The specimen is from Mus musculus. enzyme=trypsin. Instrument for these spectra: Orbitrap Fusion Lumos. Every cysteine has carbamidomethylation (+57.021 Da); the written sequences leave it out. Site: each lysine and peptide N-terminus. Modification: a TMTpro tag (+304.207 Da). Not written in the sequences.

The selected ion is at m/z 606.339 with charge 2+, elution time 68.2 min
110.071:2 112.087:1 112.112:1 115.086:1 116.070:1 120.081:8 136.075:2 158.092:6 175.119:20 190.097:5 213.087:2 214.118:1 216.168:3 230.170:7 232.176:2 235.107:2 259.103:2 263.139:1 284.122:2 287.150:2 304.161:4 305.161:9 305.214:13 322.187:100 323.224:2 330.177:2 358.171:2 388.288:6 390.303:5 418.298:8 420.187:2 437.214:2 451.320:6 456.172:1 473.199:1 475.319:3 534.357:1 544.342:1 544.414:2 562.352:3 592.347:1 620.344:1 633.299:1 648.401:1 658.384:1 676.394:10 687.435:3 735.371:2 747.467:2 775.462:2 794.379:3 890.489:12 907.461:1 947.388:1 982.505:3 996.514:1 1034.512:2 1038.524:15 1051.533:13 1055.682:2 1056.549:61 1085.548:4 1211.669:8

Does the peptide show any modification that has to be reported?
The answer is no.

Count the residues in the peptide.
It has 8 residues.

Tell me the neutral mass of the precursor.
1210.663 Da [(m/z − 1.00728) × 2].

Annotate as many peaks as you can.
y1 at 175.119, y2 at 322.187, y3 at 437.214, y7 at 794.379, b1 at 418.298, b2 at 475.319, b3 at 562.352, b4 at 676.394, b5 at 775.462, b6 at 890.489, y1-17 at 158.092, y2-17 at 305.161, y3-17 at 420.187, y5-17 at 633.299, b3-18 at 544.342, b4-18 at 658.384, a1 at 390.303, a3 at 534.357, a4 at 648.401, a5 at 747.467, parent at 1211.669, int. NV at 214.118, int. GSN at 259.103, int. GSNV at 358.171, Imm-R-17 at 112.087, Imm-F at 120.081, cleaved tag at 305.214

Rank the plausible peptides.
LGSNVDFR - 99%

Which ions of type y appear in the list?
y1, y2, y3 and y7.